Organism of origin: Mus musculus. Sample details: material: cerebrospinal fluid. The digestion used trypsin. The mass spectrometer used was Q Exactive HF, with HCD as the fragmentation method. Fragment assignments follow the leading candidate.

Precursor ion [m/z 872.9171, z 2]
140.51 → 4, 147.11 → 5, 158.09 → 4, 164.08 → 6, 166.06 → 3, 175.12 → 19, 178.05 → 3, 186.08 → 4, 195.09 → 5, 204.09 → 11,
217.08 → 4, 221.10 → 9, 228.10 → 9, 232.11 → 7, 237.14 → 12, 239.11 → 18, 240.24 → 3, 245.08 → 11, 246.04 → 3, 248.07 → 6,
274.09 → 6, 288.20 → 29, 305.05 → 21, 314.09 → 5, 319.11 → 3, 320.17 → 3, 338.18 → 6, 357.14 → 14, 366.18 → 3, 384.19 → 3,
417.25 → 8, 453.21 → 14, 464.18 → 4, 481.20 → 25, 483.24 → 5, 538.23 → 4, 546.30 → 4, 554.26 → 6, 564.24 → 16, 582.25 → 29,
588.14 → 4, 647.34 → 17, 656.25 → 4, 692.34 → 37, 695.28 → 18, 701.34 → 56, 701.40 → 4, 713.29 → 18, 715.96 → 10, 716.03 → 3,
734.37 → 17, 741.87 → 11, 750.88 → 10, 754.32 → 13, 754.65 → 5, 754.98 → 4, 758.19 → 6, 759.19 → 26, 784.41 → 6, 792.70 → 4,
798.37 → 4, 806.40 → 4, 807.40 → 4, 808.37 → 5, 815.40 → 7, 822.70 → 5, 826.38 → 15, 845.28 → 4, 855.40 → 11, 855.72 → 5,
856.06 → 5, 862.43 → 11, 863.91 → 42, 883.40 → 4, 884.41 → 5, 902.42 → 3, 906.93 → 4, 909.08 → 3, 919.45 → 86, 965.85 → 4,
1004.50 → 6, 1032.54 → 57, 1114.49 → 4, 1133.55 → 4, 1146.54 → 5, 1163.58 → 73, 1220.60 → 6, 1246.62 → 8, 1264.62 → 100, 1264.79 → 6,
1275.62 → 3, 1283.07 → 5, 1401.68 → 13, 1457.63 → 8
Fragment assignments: [(175.12, "y1+"), (288.20, "y2+"), (417.25, "y3+"), (647.34, "y5+"), (734.37, "y6+"), (862.43, "y7+"), (919.45, "y8+"), (1032.54, "y9+"), (1163.58, "y10+"), (1264.62, "y11+"), (1401.68, "y12+"), (701.34, "y12++"), (750.88, "y13++"), (815.40, "y14++"), (245.08, "b2+"), (481.20, "b4+"), (582.25, "b5+"), (713.29, "b6+"), (826.38, "b7+"), (883.40, "b8+"), (1457.63, "b13+"), (158.09, "y1-NH3+"), (902.42, "y8-NH3+"), (1146.54, "y10-NH3+"), (1246.62, "y11-H2O+"), (692.34, "y12-H2O++"), (741.87, "y13-H2O++"), (806.40, "y14-H2O++"), (464.18, "b4-NH3+"), (564.24, "b5-H2O+"), (695.28, "b6-H2O+"), (808.37, "b7-H2O+"), (217.08, "a2+"), (453.21, "a4+"), (554.26, "a5+"), (863.91, "prec-H2O++"), (221.10, "int(HT-H2O)"), (237.14, "int(VH)"), (239.11, "int(HT)"), (320.17, "int(VHT-H2O)"), (338.18, "int(VHT)"), (366.18, "int(EVH)"), (483.24, "int(HTML)")]
Top hit: N[+0.9840]EVHTMLGQSTEEIR - 99%
Modifications: deamidation on N1 | Theoretical neutral mass: 1743.8098 Da | Mass error: +5.7 ppm | Share of listed intensity explained: 74% | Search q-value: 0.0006 | Taxon: Mus musculus | Precursor neutral mass: 1743.820 Da | Order taken from the database: T11-E12